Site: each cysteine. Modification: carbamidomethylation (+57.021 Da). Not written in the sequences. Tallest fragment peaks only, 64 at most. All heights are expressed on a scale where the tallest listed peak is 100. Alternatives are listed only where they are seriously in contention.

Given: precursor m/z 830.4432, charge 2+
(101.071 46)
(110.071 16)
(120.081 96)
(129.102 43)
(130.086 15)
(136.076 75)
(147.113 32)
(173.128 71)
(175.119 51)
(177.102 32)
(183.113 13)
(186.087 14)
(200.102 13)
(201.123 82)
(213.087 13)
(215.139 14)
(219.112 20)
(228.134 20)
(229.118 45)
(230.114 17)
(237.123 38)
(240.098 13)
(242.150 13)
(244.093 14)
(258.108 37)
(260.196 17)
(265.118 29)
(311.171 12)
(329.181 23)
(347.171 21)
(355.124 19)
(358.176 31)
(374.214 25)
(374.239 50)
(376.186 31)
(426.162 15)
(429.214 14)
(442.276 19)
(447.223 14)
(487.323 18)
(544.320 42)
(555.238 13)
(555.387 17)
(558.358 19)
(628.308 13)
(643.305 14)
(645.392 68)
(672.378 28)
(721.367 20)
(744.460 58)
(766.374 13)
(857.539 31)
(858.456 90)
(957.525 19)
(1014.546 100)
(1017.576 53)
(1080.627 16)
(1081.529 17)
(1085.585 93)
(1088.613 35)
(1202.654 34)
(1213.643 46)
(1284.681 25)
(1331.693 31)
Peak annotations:
- 147.113: y1 +K
- 260.196: y2 +L
- 374.239: y3 +N
- 487.323: y4 +I
- 558.358: y5 +A
- 645.392: y6 +S
- 744.460: y7 +V
- 857.539: y8 +I
- 1017.576: y9 +C
- 1088.613: y10 +A
- 1202.654: y11 +N
- 1331.693: y12 +E
- 201.123: b2 +SL
- 329.181: b3 +Q
- 643.305: b6 +ENA
- 129.102: y1-H2O
- 130.086: y1-NH3
- 183.113: b2-H2O
- 311.171: b3-H2O
- 555.238: b5-NH3
- 173.128: a2
- 101.071: Imm-Q
Best hit: SLQENACIVSAINLK
Chance of being right: 99%
Other candidates: none close
Modified residues: only the fixed ones; Chemical formula: C70H122N20O24S; Precursor error: +3.4 ppm; Matched intensity: 38%; Backbone bonds with an ion: 13 of 14; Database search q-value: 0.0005; Order not fixed by the main ion series: S1-L2

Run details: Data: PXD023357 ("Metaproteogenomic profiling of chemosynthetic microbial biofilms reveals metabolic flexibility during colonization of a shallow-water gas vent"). Sample conditions: organism: microbial mat metagenome (Epsilon- and Gammaproteobacteria); material: filamentous microbial biofilm; setting: shallow-water marine gas vent, about 3 m depth; extract: total protein, Laemmli buffer and urea, in-gel trypsin digest; method: label-free nanoLC-MS/MS, C18, Q Exactive HF, data-dependent acquisition. Cleaved with trypsin.